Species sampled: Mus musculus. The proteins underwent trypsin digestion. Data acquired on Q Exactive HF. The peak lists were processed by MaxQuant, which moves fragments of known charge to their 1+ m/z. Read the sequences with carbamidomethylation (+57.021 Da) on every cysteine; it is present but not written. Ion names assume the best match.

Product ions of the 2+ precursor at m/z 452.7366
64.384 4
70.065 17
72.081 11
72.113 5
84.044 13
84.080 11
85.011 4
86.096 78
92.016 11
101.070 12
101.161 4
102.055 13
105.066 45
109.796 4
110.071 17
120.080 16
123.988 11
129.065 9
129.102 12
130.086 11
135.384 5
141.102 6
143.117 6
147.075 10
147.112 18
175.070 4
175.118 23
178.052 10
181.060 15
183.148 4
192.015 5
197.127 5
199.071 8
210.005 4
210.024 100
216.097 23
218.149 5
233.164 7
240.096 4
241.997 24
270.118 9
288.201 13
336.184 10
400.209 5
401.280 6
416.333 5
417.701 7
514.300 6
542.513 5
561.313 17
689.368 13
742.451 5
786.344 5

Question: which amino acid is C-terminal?
Arginine, R.

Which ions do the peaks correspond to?
mz,ion
84.044,Q-NH3 immonium
86.096,L/I immonium
101.070,Q immonium
175.118,y1
199.071,b2-NH3
216.097,b2
288.201,y2
401.280,y3
561.313,y4
689.368,y5

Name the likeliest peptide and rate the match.
SQQCLLR
Posterior probability: 98%

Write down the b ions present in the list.
b2.

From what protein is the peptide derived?
Acrosin-binding protein (Acrbp, Q3V140), residues 489 to 495.

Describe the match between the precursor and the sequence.
Against the calculated m/z of 452.7371, the error is -1.1 ppm.

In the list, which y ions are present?
y1, y2, y3, y4 and y5.